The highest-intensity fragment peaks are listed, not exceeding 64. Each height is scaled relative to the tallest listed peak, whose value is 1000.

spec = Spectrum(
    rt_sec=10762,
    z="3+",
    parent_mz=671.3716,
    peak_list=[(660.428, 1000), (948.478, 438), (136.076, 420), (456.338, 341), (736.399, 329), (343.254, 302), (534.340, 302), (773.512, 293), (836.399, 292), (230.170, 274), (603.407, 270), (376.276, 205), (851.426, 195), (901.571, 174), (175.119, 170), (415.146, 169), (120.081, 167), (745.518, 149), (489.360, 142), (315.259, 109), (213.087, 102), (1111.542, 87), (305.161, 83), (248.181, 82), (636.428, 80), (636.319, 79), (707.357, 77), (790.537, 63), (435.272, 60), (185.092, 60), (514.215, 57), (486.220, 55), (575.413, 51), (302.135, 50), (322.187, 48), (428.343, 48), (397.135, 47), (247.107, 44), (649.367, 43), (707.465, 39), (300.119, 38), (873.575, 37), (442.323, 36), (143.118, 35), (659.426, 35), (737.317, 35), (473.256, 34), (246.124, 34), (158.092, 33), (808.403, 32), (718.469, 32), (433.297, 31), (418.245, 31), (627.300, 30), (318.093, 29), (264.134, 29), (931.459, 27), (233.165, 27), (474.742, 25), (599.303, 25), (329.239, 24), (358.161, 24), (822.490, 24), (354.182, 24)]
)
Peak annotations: [(120.081, "F immonium"), (136.076, "Y immonium"), (158.092, "y1-NH3"), (175.119, "y1"), (185.092, "int PD-CO"), (213.087, "int PD"), (230.170, "tag ion"), (300.119, "int PDS"), (302.135, "int SDV"), (305.161, "y2-NH3"), (315.259, "a1"), (318.093, "int DSD"), (322.187, "y2"), (343.254, "b1"), (415.146, "int PDSD"), (418.245, "y3-NH3"), (428.343, "a2"), (435.272, "y3"), (456.338, "b2"), (474.742, "y8(2+)"), (514.215, "int PDSDV"), (534.340, "y4"), (575.413, "a3"), (603.407, "b3"), (627.300, "int PDSDVL"), (649.367, "y5"), (660.428, "b4"), (736.399, "y6"), (745.518, "a5"), (773.512, "b5"), (851.426, "y7"), (873.575, "a6"), (901.571, "b6"), (931.459, "y8-NH3"), (948.478, "y8"), (1111.542, "y9")]
Best match: (tmt)-LLFGIQYPDSDVLFR
Estimated confidence: high, 99%
Mods: a TMT 6/10/11-plex tag on the N-terminus | Monoisotopic mass: 2011.0982 Da | Mass error: -2.6 ppm | Intensity explained: 78% | Bond coverage: 14 of 14 | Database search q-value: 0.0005 | Protein: Cytochrome P450 7B1 (CYP7B1, O75881) | Taxon: Homo sapiens

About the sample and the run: Species: Homo sapiens. Protein cleavage by trypsin. Data were collected with HCD fragmentation on Q Exactive.